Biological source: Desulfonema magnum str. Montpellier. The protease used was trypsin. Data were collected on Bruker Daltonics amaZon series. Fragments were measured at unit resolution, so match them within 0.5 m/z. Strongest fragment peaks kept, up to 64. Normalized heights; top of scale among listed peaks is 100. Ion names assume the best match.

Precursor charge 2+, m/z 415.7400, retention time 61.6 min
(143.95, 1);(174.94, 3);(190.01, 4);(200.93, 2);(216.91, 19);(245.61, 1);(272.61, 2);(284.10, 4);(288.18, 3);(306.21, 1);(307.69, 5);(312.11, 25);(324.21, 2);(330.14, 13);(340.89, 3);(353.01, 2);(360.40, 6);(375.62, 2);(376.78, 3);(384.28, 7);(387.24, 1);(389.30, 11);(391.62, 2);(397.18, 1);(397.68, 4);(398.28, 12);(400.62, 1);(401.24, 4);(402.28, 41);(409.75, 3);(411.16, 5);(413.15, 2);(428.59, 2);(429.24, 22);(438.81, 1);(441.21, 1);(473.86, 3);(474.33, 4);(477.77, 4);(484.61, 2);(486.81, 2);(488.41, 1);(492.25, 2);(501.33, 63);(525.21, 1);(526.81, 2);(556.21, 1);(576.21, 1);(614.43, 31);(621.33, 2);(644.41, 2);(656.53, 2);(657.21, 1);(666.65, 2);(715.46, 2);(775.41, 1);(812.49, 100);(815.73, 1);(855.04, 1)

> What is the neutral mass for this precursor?
Computed: 829.465 Da. Method: (m/z − 1.00728) × 2.

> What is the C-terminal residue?
Arginine [R].

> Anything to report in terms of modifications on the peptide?
None to report.

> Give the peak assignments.
- 288.18: y2
- 402.28: y3
- 501.33: y4
- 614.43: y5
- 307.69: y5²⁺
- 216.91: b2
- 330.14: b3
- 429.24: b4
- 384.28: y3-H2O
- 312.11: b3-H2O
- 411.16: b4-H2O
- 401.24: a4

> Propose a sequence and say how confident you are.
DTLVNIR
Estimated confidence: 99%
Runners-up: none in contention

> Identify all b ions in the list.
b2, b3 and b4.